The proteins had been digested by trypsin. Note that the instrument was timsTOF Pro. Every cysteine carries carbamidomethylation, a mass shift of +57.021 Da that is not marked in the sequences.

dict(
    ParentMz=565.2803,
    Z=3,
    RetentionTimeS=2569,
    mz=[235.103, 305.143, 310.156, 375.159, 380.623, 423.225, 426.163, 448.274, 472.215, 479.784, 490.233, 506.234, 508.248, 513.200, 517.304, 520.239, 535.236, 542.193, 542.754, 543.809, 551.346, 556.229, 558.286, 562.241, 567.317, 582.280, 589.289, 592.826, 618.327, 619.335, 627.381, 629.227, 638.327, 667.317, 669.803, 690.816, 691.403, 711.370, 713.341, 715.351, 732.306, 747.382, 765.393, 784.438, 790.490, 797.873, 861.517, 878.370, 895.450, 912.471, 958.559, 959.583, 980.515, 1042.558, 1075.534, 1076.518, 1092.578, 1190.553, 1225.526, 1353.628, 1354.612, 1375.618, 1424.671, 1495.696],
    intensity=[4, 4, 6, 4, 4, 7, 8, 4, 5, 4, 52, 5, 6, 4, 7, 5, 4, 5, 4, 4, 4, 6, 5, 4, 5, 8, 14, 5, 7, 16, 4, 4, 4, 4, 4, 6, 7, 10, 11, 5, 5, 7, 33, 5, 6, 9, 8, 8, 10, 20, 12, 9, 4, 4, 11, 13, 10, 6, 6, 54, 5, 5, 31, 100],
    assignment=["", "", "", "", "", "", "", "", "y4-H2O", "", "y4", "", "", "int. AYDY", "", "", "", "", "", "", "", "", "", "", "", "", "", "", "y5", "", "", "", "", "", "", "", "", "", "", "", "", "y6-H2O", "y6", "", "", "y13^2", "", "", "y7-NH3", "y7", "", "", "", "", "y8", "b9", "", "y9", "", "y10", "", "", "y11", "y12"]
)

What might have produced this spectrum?
VVAAYDYFFKPMDK
Estimated probability: 99%